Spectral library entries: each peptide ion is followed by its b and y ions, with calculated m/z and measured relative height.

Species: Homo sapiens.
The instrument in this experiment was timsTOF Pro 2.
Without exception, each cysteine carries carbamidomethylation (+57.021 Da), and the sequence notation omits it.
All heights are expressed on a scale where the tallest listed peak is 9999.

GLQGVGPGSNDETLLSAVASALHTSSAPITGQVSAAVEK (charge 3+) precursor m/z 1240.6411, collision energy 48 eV
299.1714 (8173) "b3"
356.1928 (7211) "b4"
375.2238 (9999) "y3"
446.2609 (4423) "y4"
455.2613 (5478) "b5"
512.2827 (7885) "b6"
604.3301 (7211) "y6"
703.3985 (6152) "y7"
753.3890 (7021) "b9"
977.5156 (7597) "y20^2"
1098.0869 (9037) "y23^2"
1199.6631 (4135) "y12"
1444.7642 (865) "y15"
1604.8202 (9325) "y33^2"
1633.3309 (6059) "y34^2"

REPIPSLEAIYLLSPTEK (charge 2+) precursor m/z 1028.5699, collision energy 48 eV
474.2558 (6699) "y4"
496.2878 (9999) "b4"
561.2878 (8490) "y5"
674.3719 (5942) "y6"
922.4993 (5000) "b8"
1063.6034 (4528) "y9"
1269.6837 (5190) "b11"

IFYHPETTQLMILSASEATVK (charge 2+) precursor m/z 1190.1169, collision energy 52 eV
547.3086 (9550) "y5"
561.2820 (9999) "b4"
634.3406 (5405) "y6"
888.4250 (3964) "b7"
1018.5779 (4504) "y10"
1230.6154 (810) "b10"
1491.8087 (4685) "y14"

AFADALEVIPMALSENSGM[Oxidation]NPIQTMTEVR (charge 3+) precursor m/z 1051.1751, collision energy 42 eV
274.1874 (7084) "y2"
403.2299 (2470) "y3"
405.1768 (4196) "b4"
476.2140 (3510) "b5"
504.2776 (2351) "y4"
537.7842 (2678) "y9^2"
589.2980 (2707) "b6"
594.8057 (4255) "y10^2"
635.3181 (4672) "y5"
696.8342 (3510) "y12^2"
718.3406 (1815) "b7"
736.3658 (4018) "y6"
740.3502 (2322) "y13^2"
797.3716 (2500) "y14^2"
817.4091 (6933) "b8"
861.8929 (2024) "y15^2"
864.4244 (2946) "y7"
905.4089 (3808) "y16^2"
930.4931 (9999) "b9"
961.9509 (2173) "y17^2"
977.5084 (1428) "y8"
997.4695 (2262) "y18^2"
1062.9897 (2113) "y19^2"
1074.5612 (3393) "y9"
1111.5161 (8808) "y20^2"
1168.0582 (2739) "y21^2"
1188.6041 (1220) "y10"
1229.6234 (1369) "b12"
1282.1136 (2232) "y23^2"
1335.6395 (268) "y11"
1338.6558 (1904) "y24^2"
1392.6610 (1339) "y12"
1431.6877 (2380) "y26^2"
1593.7360 (1786) "y14"

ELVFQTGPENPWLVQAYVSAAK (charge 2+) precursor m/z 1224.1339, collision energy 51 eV
376.2191 (9696) "y4"
475.2875 (7675) "y5"
489.2708 (5654) "b4"
617.3293 (9999) "b5"
718.3770 (5961) "b6"
775.3985 (6264) "b7"
837.4465 (4545) "y8"
872.4512 (5556) "b8"
936.5149 (9291) "y9"
1049.5990 (5859) "y10"